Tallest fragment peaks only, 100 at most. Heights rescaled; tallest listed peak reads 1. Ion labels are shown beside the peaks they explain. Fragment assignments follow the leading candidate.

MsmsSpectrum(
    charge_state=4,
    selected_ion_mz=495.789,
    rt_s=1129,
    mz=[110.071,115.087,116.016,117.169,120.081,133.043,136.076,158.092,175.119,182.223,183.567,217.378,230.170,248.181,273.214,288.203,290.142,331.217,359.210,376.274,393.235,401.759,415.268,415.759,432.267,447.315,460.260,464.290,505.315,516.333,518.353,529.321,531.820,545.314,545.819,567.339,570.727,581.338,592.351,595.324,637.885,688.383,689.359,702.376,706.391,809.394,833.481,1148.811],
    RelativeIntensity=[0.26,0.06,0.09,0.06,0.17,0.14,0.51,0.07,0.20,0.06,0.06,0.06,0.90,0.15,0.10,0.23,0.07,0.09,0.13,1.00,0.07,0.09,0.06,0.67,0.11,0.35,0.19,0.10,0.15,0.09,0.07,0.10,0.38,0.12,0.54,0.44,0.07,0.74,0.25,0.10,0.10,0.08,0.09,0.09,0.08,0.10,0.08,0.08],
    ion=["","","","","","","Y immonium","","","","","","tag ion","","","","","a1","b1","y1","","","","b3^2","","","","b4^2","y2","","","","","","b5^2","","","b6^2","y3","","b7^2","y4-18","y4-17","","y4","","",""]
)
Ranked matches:
1. [+229.1629]-ENK[+229.1629]PYALNSEK[+229.1629] (prob. 0.99)
Mods: a TMT 6/10/11-plex tag on the N-terminus, a TMT 6/10/11-plex tag on K3 and a TMT 6/10/11-plex tag on K11
Theoretical neutral mass: 1979.1296 Da
Backbone bonds with an ion: 9 of 10
Source protein: Secretogranin-2 (SCG2, P13521)
Protein positions: 131-141
Taxon: Homo sapiens

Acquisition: Material from Homo sapiens was analysed. The study characterizes the vitreous proteome and phosphoproteome of patients with idiopathic epiretinal membrane, compared with patients with idiopathic macular hole as controls, to find fibrosis-related biomarkers and therapeutic targets. Samples were TMT-labelled and pooled, with parallel reaction monitoring used for verification. The proteins underwent trypsin digestion. Recorded with HCD fragmentation (instrument: Orbitrap Exploris 480).